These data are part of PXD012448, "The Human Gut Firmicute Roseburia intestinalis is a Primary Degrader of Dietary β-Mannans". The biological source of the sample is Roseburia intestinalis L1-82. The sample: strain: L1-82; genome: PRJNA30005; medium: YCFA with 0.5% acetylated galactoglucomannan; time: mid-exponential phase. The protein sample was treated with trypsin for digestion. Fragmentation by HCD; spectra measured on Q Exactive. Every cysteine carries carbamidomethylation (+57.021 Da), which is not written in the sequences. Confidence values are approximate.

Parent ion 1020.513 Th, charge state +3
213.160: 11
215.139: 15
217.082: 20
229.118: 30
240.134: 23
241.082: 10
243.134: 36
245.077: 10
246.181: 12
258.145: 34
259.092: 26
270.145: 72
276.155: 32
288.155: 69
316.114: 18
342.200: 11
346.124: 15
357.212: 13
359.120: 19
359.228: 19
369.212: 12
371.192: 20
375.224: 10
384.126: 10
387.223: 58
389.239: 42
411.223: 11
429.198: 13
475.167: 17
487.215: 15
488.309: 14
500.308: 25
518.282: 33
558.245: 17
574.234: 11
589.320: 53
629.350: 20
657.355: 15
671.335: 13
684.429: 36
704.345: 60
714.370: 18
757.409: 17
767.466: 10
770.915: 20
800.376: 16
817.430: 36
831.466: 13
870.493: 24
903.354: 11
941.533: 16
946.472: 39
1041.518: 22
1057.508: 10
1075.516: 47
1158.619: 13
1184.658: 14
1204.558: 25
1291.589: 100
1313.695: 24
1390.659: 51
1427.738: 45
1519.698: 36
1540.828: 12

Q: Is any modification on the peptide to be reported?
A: Negative.

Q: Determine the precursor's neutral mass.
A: 3058.517 Da, found by subtracting 1.00728 from the m/z and multiplying the difference by 3.

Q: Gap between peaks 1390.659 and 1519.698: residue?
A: The gap comes to 129.039. The residue that fits is glutamate (E), residue mass 129.043.

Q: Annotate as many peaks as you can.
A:
y(2) 276.155
y(3) 389.239
y(4) 518.282
y(5) 589.320
y(6) 704.345
y(7) 817.430
y(8) 946.472
y(9) 1075.516
y(10) 1204.558
y(11) 1291.589
y(12) 1390.659
y(13) 1519.698
b(3) 288.155
b(4) 387.223
b(5) 500.308
b(6) 629.350
b(7) 757.409
b(8) 870.493
b(9) 941.533
b(11) 1184.658
b(12) 1313.695
b(12)(2+) 657.355
b(13) 1427.738
b(13)(2+) 714.370
b(14) 1540.828
b(14)(2+) 770.915
y(2)-H2O 258.145
b(3)-H2O 270.145
b(4)-H2O 369.212
a(4) 359.228
int LV 213.160
int LE-CO 215.139
int SE 217.082
int EV 229.118
int EE-H2O 241.082
int LE 243.134
int DE 245.077
int EE 259.092
int DAE 316.114
int VLE 342.200
int SEE 346.124
int DEN 359.120
int LEQ 371.192
int EIDA 429.198
int SEEE 475.167
int KDEN 487.215

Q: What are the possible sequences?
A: SSLVLEQIAKDENIEVSEEEIDAEIEK - 99%

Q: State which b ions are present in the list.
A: b3, b4, b5, b6, b7, b8, b9, b11, b12, b13 and b14.

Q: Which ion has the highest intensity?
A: The ion y(11) gives the peak at m/z 1291.589; it corresponds to the last 11 residues (SEEEIDAEIEK), charge 1+.